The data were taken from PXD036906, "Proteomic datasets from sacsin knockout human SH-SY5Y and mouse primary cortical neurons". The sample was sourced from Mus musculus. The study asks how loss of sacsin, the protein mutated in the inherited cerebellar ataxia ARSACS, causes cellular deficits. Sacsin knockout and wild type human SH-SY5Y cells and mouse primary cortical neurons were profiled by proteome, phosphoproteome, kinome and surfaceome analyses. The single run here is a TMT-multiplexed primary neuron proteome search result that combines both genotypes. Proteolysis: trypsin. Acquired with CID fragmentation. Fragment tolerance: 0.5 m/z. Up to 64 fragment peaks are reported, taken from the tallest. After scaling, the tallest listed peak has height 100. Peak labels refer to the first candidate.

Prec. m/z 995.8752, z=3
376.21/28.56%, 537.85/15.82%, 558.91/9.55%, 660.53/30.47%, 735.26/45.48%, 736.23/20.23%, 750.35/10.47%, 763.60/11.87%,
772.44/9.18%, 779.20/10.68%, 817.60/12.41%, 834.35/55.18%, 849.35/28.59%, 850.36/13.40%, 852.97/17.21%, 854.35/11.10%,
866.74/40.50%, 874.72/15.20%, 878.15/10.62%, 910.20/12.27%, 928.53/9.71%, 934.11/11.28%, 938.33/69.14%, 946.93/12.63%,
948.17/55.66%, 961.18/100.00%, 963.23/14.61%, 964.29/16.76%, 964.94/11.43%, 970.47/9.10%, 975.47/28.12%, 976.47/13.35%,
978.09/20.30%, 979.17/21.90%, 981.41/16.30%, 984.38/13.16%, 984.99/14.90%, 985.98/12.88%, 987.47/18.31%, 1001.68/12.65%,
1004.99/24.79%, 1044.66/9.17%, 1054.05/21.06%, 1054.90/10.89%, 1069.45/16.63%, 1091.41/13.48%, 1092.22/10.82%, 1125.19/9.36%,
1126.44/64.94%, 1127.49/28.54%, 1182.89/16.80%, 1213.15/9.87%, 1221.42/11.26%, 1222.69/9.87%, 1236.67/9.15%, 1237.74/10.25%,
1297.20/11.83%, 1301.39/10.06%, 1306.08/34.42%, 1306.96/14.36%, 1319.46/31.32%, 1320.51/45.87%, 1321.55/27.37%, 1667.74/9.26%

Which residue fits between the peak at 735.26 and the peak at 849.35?
A gap of 114.09 fits asparagine (N), residue mass 114.04.

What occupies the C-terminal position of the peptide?
It is lysine (K).

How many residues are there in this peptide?
Length: 21 residues.

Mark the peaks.
376.21 → y(1)
735.26 → y(4)
849.35 → y(5)
963.23 → y(6)
1091.41 → y(7)
750.35 → y(10)^2
834.35 → y(12)^2
878.15 → b(5)
979.17 → b(6)
1319.46 → b(9)
660.53 → b(9)^2
948.17 → b(14)^2
1126.44 → b(17)^2
1306.08 → b(20)^2
1221.42 → y(8)-NH3
961.18 → b(6)-H2O
736.23 → y(4)+i
850.36 → y(5)+i
1092.22 → y(7)+i

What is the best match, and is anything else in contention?
1. [TMT6plex]-ENEYLTLQVPAFLFQNNPYVK[TMT6plex], probability 99%

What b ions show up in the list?
b5, b6, b9, b14, b17 and b20.